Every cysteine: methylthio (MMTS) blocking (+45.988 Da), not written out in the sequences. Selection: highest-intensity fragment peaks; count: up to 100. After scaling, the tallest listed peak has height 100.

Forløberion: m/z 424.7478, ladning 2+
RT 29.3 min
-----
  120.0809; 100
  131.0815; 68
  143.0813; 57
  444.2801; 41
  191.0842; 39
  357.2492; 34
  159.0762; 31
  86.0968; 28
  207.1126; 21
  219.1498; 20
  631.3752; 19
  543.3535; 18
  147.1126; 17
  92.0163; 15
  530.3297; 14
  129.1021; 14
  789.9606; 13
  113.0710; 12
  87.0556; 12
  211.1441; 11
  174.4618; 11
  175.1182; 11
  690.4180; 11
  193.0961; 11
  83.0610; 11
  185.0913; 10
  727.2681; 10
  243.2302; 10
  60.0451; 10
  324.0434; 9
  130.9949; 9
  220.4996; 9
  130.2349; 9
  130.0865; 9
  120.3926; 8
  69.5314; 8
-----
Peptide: ASFVSPIK - 0.99
Mods: none
Elemental formula: C40H65N9O11
Intensity explained: 54%
Bond coverage: 5 of 7
Protein match: LOW QUALITY PROTEIN: apolipophorins-like (LOC103505251, A0A3Q0IJI9)
Protein positions: 642-649
Measured neutral mass: 847.481 Da
Residues the ladder does not order: A1-S2, P6-I7
Ions assigned:
60.0451 → imm S
86.0968 → imm L/I
120.0809 → imm F
129.1021 → y(1)-H2O
130.0865 → y(1)-NH3
131.0815 → a(2)
147.1126 → y(1)
159.0762 → b(2)
185.0913 → SP internal
211.1441 → PI internal
357.2492 → y(3)
444.2801 → y(4)
543.3535 → y(5)
690.4180 → y(6)

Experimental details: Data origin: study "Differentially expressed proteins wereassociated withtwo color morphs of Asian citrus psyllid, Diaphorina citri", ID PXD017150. The biological source of the sample is Diaphorina citri. Digestion protease: trypsin. The peptides were measured on Q Exactive.